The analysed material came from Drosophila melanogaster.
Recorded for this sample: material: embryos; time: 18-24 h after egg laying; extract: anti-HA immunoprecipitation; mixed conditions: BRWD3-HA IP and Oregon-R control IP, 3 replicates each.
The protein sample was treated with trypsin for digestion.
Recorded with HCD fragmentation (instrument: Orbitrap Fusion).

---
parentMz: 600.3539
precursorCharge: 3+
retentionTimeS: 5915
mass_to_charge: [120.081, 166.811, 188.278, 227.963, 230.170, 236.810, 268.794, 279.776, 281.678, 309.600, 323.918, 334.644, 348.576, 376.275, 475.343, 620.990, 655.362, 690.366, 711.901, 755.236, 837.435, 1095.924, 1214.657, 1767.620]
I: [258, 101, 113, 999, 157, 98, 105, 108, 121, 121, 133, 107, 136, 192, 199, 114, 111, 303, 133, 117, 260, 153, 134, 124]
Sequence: (tmt)-FSPEFINFLVK(tmt) - 99%
Precursor error: -2.0 ppm
Backbone bonds with an ion: 4 of 10
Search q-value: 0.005
Protein's organism: Drosophila melanogaster
Precursor neutral mass: 1798.040 Da
Assigned peaks: 120.081 is imm. F | 230.170 is cleaved tag | 376.275 is y1 | 475.343 is y2 | 690.366 is b4 | 837.435 is b5